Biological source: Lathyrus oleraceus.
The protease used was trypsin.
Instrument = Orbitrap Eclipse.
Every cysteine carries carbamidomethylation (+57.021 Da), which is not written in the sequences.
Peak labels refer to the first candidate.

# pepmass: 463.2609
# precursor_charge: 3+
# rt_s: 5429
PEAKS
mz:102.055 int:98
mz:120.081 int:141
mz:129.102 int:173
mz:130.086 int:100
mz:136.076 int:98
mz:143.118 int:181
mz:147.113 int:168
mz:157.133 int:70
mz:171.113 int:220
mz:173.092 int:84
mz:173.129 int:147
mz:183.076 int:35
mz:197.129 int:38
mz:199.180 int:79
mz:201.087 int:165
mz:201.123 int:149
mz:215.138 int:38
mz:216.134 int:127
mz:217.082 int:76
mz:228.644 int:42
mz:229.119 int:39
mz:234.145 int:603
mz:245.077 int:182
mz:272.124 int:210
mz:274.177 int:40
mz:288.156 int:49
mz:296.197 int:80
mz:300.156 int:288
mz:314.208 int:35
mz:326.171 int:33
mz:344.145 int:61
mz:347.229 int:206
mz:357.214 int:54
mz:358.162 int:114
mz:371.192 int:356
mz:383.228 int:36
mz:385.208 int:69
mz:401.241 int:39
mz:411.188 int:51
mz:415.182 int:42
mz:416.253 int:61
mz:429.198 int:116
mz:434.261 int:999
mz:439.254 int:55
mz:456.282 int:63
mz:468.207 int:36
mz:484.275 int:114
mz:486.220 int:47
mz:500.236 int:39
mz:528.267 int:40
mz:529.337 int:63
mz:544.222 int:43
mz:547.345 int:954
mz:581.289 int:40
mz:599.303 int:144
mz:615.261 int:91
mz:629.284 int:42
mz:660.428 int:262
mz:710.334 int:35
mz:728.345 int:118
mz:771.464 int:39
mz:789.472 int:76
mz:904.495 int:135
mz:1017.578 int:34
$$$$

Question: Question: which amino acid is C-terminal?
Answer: Residue: lysine (K).

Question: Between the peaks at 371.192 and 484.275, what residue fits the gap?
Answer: The separation is 113.083, consistent with leucine or isoleucine (L/I) at residue mass 113.084.

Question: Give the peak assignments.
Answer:
y1+ +K 147.113
y2+ +S 234.145
y3+ +L 347.229
y4+ +S 434.261
y5+ +I 547.345
y5++ 274.177
y6+ +L 660.428
y7+ +E 789.472
y8+ +D 904.495
y9+ +I 1017.578
b2+ +VA 171.113
b3+ +E 300.156
b4+ +A 371.192
b5+ +I 484.275
b6+ +D 599.303
b7+ +E 728.345
y1-H2O+ 129.102
y1-NH3+ 130.086
y2-H2O+ 216.134
y4-H2O+ 416.253
y5-H2O+ 529.337
y7-H2O+ 771.464
b6-H2O+ 581.289
b7-H2O+ 710.334
a2+ 143.118
a5+ 456.282
internal-AE-CO 173.092
internal-IS-CO 173.129
internal-AE-H2O 183.076
internal-AE 201.087
internal-IS 201.123
internal-DE-CO 217.082
internal-ID 229.119
internal-DE 245.077
internal-AEA 272.124
internal-SLS 288.156
internal-LIS-H2O 296.197
internal-LIS 314.208
internal-IDE 358.162
internal-AEAI 385.208
internal-ISLS 401.241
internal-EAID 429.198
imm E 102.055

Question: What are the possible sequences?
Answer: VAEAIDELISLSK 0.99

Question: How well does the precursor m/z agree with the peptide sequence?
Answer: Theory gives m/z 463.2608; the error is then +0.2 ppm.